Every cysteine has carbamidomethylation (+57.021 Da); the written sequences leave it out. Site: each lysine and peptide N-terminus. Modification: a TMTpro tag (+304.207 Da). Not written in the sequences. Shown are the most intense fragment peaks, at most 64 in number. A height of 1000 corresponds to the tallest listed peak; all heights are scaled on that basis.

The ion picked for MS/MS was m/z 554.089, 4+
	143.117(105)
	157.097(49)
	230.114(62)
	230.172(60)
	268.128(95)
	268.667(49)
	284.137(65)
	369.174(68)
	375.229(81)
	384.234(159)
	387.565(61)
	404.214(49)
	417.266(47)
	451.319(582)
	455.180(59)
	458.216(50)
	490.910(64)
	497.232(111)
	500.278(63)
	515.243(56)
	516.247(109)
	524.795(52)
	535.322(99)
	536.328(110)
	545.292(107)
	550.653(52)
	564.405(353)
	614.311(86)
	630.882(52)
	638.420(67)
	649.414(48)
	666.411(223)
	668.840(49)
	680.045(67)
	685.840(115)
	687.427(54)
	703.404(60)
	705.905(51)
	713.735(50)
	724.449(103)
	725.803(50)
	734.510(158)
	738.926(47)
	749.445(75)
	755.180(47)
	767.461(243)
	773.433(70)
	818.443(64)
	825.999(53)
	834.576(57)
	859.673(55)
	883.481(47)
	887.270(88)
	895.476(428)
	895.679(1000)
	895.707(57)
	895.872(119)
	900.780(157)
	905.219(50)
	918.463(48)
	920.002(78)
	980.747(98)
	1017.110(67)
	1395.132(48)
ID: FTITPSTTQVVGILK (prob. 0.90)
Formula: C90[13C]14H175N19[15N]4O28 | Bonds covered: 5 of 14 | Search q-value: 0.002 | Organism: Homo sapiens | Neutral mass: 2212.327 Da | Residues the ladder does not order: F1-I3, P5-V11, G12-I13
Interpreted peaks: 451.319 is y1 | 515.243 is int. PSTTQ | 535.322 is b2-H2O | 564.405 is y2 | 614.311 is int. PSTTQV | 638.420 is a3 | 666.411 is b3 | 734.510 is y4 | 749.445 is b4-H2O | 767.461 is b4

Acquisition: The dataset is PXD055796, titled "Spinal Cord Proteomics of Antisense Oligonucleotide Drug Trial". The analysed material came from Homo sapiens. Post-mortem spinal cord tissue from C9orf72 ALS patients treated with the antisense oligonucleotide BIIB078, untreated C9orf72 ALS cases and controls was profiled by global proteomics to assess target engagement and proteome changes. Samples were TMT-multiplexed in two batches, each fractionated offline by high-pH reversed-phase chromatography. Conditions of this sample: run type: fraction series; material: spinal cord tissue; extract: high-pH reversed-phase peptide fraction; fraction: 43. The digesting enzyme was trypsin. Spectra were acquired by HCD fragmentation; the instrument was Orbitrap Astral.